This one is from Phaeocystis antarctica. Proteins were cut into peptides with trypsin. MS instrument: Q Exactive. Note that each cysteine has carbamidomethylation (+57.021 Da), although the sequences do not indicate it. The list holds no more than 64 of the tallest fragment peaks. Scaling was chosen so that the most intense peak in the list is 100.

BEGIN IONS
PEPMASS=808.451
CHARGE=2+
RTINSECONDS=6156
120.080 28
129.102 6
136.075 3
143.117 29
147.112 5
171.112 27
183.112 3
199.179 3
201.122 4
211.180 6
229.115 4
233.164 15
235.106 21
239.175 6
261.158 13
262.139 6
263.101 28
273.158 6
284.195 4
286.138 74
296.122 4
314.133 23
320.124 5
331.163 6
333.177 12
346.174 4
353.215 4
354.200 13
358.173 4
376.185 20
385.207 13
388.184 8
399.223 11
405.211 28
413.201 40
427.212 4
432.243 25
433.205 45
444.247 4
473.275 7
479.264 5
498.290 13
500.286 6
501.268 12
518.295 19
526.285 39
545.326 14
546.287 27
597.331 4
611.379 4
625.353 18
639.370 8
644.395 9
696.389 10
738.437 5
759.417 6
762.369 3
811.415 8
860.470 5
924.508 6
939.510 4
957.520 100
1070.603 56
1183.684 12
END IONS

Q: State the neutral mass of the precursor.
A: Taking the proton mass 1.00728 off the m/z and then multiplying by 2 gives 1614.887 Da.

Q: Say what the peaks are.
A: 147.112 [y1], 262.139 [y2], 333.177 [y3], 432.243 [y4], 545.326 [y5], 644.395 [y6], 759.417 [y7], 860.470 [y8], 957.520 [y9], 479.264 [y9 2+], 1070.603 [y10], 1183.684 [y11], 171.112 [b2], 286.138 [b3], 433.205 [b4], 546.287 [b5], 129.102 [y1-H2O], 939.510 [y9-H2O], 143.117 [a2], 405.211 [a4], 518.295 [a5], 201.122 [int(ID-CO)], 229.115 [int(ID)], 233.164 [int(FI-CO)], 235.106 [int(DF-CO)], 261.158 [int(FI)], 263.101 [int(DF)], 284.195 [int(IVA)], 296.122 [int(PTD-H2O)], 314.133 [int(PTD)], 376.185 [int(IDF)], 399.223 [int(IVAD)], 413.201 [int(PTDV)], 526.285 [int(PTDVI)], 625.353 [int(PTDVIV)], 120.080 [Imm-F]

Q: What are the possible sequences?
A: GIDFILPTDVIVADK
Confidence: 0.99